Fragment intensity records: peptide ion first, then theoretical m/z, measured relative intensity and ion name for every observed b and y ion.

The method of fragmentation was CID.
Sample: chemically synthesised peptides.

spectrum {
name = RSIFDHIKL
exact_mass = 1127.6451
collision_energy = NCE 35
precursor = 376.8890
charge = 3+
Ion m/z	rel. int.	label
132.102	71	y1
244.140	18	b2
255.674	464	y4²⁺
260.197	107	y2
313.187	89	y5²⁺
357.224	428	b3
386.721	36	y6²⁺
435.235	161	b7²⁺
486.779	18	y8²⁺
499.283	1000	b8²⁺
504.293	107	b4
510.340	161	y4
619.320	482	b5
625.367	89	y5
756.379	125	b6
869.463	89	b7
}

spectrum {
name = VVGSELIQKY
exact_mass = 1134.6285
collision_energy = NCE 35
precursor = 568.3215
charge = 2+
Ion m/z	rel. int.	label
182.081	80	y1
199.144	180	b2
256.166	30	b3
310.176	240	y2
343.198	20	b4
438.235	160	y3
469.253	50	y8²⁺
472.240	50	b5
477.785	330	b9²⁺
518.787	70	y9²⁺
551.319	160	y4
585.324	120	b6
664.403	90	y5
698.408	250	b7
793.445	60	y6
826.467	470	b8
880.477	40	y7
937.499	1000	y8
954.562	310	b9
1036.567	30	y9
}

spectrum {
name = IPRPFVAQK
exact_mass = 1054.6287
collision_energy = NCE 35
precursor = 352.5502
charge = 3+
Ion m/z	rel. int.	label
306.187	10	b5²⁺
346.208	40	y3
423.253	40	y7²⁺
471.780	1000	y8²⁺
}

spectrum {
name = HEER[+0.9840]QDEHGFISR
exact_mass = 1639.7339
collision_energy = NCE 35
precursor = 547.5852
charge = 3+
Ion m/z	rel. int.	label
175.119	130	y1
261.655	10	y4²⁺
262.151	70	y2
267.109	250	b2
290.166	40	y5²⁺
341.151	20	b5²⁺
358.696	400	y6²⁺
375.235	130	y3
396.151	110	b3
398.665	30	b6²⁺
423.217	1000	y7²⁺
463.186	20	b7²⁺
480.730	90	y8²⁺
522.303	190	y4
531.715	340	b8²⁺
553.237	50	b4
560.226	60	b9²⁺
579.325	580	y5
623.302	60	y10²⁺
633.760	60	b10²⁺
681.295	70	b5
687.823	480	y11²⁺
690.302	60	b11²⁺
716.384	270	y6
733.818	100	b12²⁺
752.345	130	y12²⁺
796.322	210	b6
845.426	40	y7
925.365	40	b7
960.453	20	y8
1088.512	10	y9
}

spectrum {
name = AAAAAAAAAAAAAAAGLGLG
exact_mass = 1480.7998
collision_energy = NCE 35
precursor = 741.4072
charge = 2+
Ion m/z	rel. int.	label
246.145	100	y3
356.193	133	b5
359.229	200	y4
416.250	300	y5
487.287	200	y6
498.267	167	b7
558.325	467	y7
569.304	567	b8
629.362	700	y8
640.341	700	b9
700.399	666	y9
711.378	867	b10
771.436	600	y10
782.416	867	b11
842.473	333	y11
853.453	1000	b12
924.490	833	b13
984.547	100	y13
995.527	766	b14
1055.584	100	y14
1066.564	766	b15
1123.585	367	b16
1236.670	367	b17
1293.691	500	b18
}

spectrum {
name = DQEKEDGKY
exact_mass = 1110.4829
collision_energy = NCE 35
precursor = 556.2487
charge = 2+
Ion m/z	rel. int.	label
182.081	240	y1
244.093	413	b2
310.176	120	y2
315.640	40	b5²⁺
367.198	720	y3
370.185	13	y6²⁺
373.135	267	b3
401.664	13	b7²⁺
434.706	53	y7²⁺
465.712	787	b8²⁺
482.225	240	y4
498.735	626	y8²⁺
501.230	53	b4
611.267	173	y5
630.273	240	b5
739.362	293	y6
745.300	1000	b6
802.321	240	b7
868.405	427	y7
930.416	360	b8
}

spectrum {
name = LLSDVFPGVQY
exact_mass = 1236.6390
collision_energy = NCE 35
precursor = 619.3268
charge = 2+
Ion m/z	rel. int.	label
182.081	70	y1
227.175	10	b2
310.140	110	y2
429.234	30	b4
466.230	20	y4
528.303	980	b5
563.282	1000	y5
675.371	840	b6
710.351	950	y6
772.424	30	b7
809.419	20	y7
928.514	230	b9
1011.478	10	y9
1056.572	190	b10
}

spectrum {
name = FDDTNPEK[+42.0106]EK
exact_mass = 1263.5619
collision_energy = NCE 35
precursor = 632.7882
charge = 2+
Ion m/z	rel. int.	label
263.103	70	b2
276.155	40	y2
378.130	100	b3
444.227	10	y7²⁺
446.261	100	y3
479.177	100	b4
501.741	30	y8²⁺
559.254	30	y9²⁺
575.304	150	y4
593.220	350	b5
672.356	1000	y5
786.399	250	y6
819.316	30	b7
887.447	130	y7
989.421	50	b8
1002.474	240	y8
1117.501	40	y9
1118.464	60	b9
}